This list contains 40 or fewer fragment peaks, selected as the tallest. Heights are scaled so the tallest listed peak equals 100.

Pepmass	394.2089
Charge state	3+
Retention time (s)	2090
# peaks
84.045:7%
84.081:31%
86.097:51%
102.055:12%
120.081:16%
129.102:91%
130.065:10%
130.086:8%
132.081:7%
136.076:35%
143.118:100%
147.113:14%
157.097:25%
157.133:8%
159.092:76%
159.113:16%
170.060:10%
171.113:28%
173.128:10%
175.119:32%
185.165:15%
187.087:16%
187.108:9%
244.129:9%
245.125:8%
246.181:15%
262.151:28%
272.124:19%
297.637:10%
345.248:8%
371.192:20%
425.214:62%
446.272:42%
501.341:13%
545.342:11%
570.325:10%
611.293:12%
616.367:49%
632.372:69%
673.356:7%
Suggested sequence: KQLEAWYSR (prob. 99%)
Modifications: none
Elemental formula: C54H81N15O15
Calculated monoisotopic mass: 1179.6037 Da
Error: +1.0 ppm
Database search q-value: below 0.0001
Neutral mass: 1179.605 Da
Assignments:
84.045: imm. E-H2O
84.081: imm. K-NH3
86.097: imm. L/I
102.055: imm. E
136.076: imm. Y
159.092: imm. W
175.119: y1
245.125: y2-NH3
262.151: y2
297.637: y4-NH3²⁺
371.192: internal QLE
425.214: y3
570.325: b5
611.293: y4

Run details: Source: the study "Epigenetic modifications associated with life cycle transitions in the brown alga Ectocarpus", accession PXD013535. The biological material was derived from Ectocarpus siliculosus. Conditions of this sample: strain: Ec32; material: histones from isolated nuclei; extract: acid-extracted histones, SDS-PAGE gel band, protease digest. The protease here was trypsin. Peptides were fragmented with HCD and the spectra were recorded on Q Exactive HF-X.